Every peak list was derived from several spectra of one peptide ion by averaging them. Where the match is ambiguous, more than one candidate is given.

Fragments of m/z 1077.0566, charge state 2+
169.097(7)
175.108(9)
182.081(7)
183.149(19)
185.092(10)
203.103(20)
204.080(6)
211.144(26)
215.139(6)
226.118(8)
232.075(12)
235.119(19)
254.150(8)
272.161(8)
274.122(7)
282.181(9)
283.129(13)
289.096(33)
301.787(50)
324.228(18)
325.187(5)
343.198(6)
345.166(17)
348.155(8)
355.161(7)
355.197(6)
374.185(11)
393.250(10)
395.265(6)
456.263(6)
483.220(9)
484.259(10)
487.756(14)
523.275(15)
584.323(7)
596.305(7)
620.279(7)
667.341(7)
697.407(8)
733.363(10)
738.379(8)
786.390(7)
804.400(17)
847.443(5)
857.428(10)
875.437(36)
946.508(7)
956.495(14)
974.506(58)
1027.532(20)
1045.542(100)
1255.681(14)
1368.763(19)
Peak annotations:
182.081: y1
283.129: y2
235.119: b2
620.279: b5
733.363: b6
804.400: b7
875.437: b8
974.506: b9
1045.542: b10
523.275: b10^2+
1255.681: b12
1368.763: b13
345.166: b3-18
786.390: b7-18
857.428: b8-18
956.495: b9-18
1027.532: b10-18
847.443: a8
946.508: a9
169.097: internal AP
175.108: internal TT-28
183.149: internal PL-28
185.092: internal TT-18
203.103: internal TT
204.080: internal C[+57.0215]A-28
211.144: internal PL
215.139: internal IT
226.118: internal PQ
232.075: internal C[+57.0215]A
254.150: internal GIT-18
272.161: internal GIT
274.122: internal LC[+57.0215]
282.181: internal APL
289.096: internal C[+57.0215]AG
324.228: internal PLL
343.198: internal AGIT
355.161: internal PQE
395.265: internal APLL
483.220: internal PQEQ
484.259: internal PLLC[+57.0215]
596.305: internal PQEQL
667.341: internal PQEQLA
First choice: HPQEQLAAVAPLLC[+57.0215]AGITTY
Posterior probability: 0.99
PTMs: carbamidomethylation on C14 | Chemical formula: C96H153N25O29S | Theoretical neutral mass: 2152.0987 Da | Cleavages seen: 11 of 19 | Stretches of unproven order: H1-P2, Q3-Q5, P11-L12, C14-T18

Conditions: The sample material stems from Escherichia coli. Fragmentation technique: HCD.